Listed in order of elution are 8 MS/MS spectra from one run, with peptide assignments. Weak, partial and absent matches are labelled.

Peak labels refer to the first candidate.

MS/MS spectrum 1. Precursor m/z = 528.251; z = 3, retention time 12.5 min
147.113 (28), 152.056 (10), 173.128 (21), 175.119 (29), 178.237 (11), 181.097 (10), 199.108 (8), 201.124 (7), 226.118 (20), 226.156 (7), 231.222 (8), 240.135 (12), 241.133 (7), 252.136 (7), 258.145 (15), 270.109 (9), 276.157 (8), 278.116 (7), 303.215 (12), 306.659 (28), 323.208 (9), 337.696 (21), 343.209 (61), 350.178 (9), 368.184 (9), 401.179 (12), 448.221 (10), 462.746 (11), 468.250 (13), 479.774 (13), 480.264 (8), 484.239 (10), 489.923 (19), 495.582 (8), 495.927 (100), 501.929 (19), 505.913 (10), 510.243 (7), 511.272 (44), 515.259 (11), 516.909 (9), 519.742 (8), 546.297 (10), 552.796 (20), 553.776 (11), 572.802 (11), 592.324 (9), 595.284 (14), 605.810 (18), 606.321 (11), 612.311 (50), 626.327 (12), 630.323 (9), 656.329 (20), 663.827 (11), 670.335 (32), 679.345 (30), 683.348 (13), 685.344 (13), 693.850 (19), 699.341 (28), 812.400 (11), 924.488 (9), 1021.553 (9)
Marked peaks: no assignments
Proposed sequence: no peptide assigned

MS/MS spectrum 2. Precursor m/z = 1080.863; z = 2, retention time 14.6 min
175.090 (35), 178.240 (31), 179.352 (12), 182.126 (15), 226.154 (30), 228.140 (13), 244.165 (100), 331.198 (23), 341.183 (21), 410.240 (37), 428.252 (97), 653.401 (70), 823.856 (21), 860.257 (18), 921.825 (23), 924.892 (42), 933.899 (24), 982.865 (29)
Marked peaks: no assignments
Proposed sequence: unassigned

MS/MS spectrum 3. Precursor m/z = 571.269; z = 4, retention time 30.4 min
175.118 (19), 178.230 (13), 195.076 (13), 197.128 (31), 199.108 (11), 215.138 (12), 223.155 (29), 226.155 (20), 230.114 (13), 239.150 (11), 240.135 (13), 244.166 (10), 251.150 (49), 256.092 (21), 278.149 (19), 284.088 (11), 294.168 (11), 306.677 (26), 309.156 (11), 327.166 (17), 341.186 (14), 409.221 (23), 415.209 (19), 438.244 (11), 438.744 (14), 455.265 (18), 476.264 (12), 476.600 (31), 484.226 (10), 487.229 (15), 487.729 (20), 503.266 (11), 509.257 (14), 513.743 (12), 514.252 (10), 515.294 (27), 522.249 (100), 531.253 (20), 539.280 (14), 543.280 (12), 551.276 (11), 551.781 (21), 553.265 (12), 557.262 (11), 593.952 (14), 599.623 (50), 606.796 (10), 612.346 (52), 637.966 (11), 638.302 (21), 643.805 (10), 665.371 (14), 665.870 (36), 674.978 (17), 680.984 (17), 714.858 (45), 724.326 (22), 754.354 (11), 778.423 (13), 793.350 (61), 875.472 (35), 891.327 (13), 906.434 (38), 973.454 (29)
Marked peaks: no assignments
Proposed sequence: unidentified

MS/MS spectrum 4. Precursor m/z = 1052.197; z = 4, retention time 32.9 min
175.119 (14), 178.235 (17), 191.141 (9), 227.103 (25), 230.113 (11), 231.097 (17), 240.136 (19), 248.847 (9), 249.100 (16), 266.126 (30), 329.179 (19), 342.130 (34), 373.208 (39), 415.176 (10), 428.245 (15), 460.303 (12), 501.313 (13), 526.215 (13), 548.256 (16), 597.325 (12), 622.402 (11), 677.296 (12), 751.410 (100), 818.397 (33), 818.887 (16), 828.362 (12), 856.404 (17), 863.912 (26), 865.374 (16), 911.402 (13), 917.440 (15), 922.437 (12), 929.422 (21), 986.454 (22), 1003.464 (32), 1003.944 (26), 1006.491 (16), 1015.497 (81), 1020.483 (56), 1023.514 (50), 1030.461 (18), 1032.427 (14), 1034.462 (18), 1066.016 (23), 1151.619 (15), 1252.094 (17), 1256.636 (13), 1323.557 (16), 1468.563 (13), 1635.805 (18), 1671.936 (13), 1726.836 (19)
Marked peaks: {"249.100": "b(2)-NH3", "266.126": "b(2)", "373.208": "y(3)", "501.313": "y(4)", "548.256": "b(5)", "677.296": "b(6)", "863.912": "y(16)-H3PO4^2+", "865.374": "b(8)", "1034.462": "y(19)-H3PO4^2+", "1323.557": "b(12)", "1726.836": "y(16)-H3PO4"}
Proposed sequence: HQPGQESTQQSDVTEDGESPEDPSGTEGQLS[Phospho]EEEKPEK (35%); alternatively HQPGQESTQQSDVTEDGESPEDPS[Phospho]GTEGQLSEEEKPEK (15%); alternatively HQPGQESTQQSDVTEDGESPEDPSGT[Phospho]EGQLSEEEKPEK (10%); alternatively something else (40%)

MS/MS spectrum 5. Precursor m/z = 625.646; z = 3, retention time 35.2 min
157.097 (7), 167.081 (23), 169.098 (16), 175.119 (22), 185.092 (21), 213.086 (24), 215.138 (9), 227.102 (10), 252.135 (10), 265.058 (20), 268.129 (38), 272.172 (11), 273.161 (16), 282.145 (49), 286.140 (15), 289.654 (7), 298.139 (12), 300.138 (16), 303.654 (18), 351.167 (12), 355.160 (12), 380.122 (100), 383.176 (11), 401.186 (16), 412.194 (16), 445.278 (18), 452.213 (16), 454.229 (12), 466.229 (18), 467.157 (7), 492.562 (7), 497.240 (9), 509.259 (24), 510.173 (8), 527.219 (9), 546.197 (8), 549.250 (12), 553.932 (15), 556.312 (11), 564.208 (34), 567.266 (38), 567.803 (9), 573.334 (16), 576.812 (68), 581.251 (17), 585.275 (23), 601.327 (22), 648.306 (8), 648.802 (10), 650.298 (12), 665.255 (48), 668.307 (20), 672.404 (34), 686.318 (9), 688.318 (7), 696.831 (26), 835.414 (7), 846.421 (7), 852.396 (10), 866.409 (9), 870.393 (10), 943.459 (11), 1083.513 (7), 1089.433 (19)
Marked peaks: no assignments
Proposed sequence: unassigned

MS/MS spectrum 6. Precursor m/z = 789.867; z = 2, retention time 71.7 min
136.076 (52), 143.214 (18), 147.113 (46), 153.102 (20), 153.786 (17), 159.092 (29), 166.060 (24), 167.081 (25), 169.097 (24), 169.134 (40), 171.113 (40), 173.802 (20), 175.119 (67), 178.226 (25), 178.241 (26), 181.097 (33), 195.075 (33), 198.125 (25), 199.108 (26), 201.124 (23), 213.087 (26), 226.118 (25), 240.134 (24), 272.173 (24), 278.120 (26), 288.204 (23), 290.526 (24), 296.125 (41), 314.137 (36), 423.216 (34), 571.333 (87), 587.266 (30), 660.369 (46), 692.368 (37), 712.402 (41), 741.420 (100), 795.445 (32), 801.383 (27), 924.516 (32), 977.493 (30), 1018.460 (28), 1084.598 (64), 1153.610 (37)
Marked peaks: no assignments
Proposed sequence: none found

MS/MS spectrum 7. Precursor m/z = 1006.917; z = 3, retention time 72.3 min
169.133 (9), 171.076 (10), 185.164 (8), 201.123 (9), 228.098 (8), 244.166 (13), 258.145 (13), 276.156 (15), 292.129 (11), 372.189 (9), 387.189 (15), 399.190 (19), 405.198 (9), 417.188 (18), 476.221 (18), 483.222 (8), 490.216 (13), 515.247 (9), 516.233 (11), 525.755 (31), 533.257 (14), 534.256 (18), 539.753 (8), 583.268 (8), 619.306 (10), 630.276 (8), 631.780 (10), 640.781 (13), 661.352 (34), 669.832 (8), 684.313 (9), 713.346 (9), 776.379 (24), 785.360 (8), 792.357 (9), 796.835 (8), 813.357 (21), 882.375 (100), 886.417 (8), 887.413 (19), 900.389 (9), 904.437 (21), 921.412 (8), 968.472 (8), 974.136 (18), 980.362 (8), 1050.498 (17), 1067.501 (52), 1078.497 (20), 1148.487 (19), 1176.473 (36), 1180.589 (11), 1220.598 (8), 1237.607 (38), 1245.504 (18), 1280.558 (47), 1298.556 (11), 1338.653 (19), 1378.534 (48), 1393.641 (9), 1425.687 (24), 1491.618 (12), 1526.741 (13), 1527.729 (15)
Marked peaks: no assignments
Proposed sequence: none found

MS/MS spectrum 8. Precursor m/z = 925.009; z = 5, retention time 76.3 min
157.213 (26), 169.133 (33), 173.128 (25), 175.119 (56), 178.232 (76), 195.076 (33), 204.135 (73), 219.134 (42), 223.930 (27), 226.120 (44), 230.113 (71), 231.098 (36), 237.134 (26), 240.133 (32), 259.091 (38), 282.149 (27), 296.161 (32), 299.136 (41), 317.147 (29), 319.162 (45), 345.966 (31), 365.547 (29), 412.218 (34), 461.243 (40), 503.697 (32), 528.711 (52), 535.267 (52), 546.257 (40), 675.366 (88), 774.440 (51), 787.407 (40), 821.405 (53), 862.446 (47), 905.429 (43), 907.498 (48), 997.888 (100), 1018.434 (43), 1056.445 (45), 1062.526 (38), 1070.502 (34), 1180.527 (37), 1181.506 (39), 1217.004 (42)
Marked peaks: no assignments
Proposed sequence: no peptide assigned

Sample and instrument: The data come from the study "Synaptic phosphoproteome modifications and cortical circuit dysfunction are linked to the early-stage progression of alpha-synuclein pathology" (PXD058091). This sample is of Mus musculus origin. Sample details: strain: C57; material: sensorimotor cortex homogenate; treatment: monomeric alpha-synuclein (control); time: 3 months post-injection; extract: phosphopeptide enrichment (PolyMAC). Digestion was done with trypsin. Acquisition: HCD on Orbitrap Fusion Lumos.